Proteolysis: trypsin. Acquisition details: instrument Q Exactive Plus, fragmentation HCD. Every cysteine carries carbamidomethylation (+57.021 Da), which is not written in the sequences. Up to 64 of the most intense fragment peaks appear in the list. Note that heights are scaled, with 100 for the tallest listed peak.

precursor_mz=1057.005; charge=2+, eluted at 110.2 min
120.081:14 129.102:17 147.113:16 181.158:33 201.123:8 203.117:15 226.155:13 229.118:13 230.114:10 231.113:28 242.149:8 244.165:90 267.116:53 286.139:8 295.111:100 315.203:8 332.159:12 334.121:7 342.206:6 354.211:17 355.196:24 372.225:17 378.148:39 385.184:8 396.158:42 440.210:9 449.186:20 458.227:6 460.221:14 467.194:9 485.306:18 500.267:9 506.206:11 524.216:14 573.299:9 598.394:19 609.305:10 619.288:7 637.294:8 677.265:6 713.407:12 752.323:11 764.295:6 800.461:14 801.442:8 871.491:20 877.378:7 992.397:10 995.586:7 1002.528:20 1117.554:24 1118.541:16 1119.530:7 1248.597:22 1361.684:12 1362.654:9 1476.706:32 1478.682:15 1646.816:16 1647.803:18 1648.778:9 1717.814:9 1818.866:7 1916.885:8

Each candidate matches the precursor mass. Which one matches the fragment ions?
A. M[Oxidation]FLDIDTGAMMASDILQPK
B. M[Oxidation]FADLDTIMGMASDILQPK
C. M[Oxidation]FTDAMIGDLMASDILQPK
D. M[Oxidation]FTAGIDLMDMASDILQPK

Answer: D, M[Oxidation]FTAGIDLMDMASDILQPK.

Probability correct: 99%
Fragment assignments:
  295.111 b_2
  244.165 y_2
  267.116 a_2
  396.158 b_3
  378.148 b_3-H2O
  1476.706 y_13
  231.113 b_2-CH4SO
  355.196 y_3-NH3
  1117.554 y_10
  1248.597 y_11
  871.491 y_8
  449.186 b_4-H2O
  1002.528 y_9
  598.394 y_5
  485.306 y_4
  372.225 y_3
  354.211 y_3-H2O
  129.102 y_1-H2O
  147.113 y_1
  1646.816 y_15
  800.461 y_7
  524.216 b_5
  460.221 b_5-CH4SO
  120.081 imm F
  226.155 y_2-H2O
  229.118 internal ID
  1361.684 y_12
  332.159 b_3-CH4SO
  713.407 y_6
  752.323 b_7
  506.206 b_5-H2O
  230.114 internal TAG
  609.305 a_6
  467.194 b_4
  573.299 b_6-CH4SO
  637.294 b_6
  286.139 internal GID
  201.123 internal ID-CO
  242.149 internal LQ
  619.288 b_6-H2O
  1818.866 y_17